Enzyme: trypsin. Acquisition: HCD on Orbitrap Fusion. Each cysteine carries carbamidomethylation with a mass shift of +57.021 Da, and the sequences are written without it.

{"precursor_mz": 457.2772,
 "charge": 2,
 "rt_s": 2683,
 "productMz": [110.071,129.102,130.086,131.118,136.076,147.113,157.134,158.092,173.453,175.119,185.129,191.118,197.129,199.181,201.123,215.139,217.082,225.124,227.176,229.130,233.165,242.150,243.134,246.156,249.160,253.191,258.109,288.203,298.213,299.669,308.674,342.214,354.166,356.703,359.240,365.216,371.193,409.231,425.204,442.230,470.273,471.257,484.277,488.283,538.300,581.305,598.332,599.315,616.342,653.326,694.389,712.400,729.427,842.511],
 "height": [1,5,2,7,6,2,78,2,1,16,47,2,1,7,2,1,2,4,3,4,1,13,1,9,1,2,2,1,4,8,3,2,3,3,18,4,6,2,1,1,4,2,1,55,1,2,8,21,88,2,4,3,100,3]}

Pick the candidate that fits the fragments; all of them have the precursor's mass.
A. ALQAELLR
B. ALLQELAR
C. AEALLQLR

(B)
Matched b and y ions per candidate: 6 for A, 11 for B and 3 for C.

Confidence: 99%
Fragment annotation:
| m/z | ion |
|---|---|
| 157.134 | a2 |
| 158.092 | y1-NH3 |
| 175.119 | y1 |
| 185.129 | b2 |
| 199.181 | int LL-CO |
| 215.139 | int EL-CO |
| 225.124 | int EL-H2O |
| 227.176 | int LL |
| 229.130 | y2-NH3 |
| 242.150 | int LQ |
| 243.134 | int EL |
| 246.156 | y2 |
| 258.109 | int QE |
| 298.213 | b3 |
| 299.669 | y5-H2O²⁺ |
| 308.674 | y5²⁺ |
| 342.214 | y3-NH3 |
| 356.703 | y6-NH3²⁺ |
| 359.240 | y3 |
| 365.216 | y6²⁺ |
| 371.193 | int LQE |
| 442.230 | int QELA |
| 470.273 | y4-H2O |
| 471.257 | y4-NH3 |
| 484.277 | int LLQE |
| 488.283 | y4 |
| 598.332 | y5-H2O |
| 599.315 | y5-NH3 |
| 616.342 | y5 |
| 712.400 | y6-NH3 |
| 729.427 | y6 |
| 842.511 | y7 |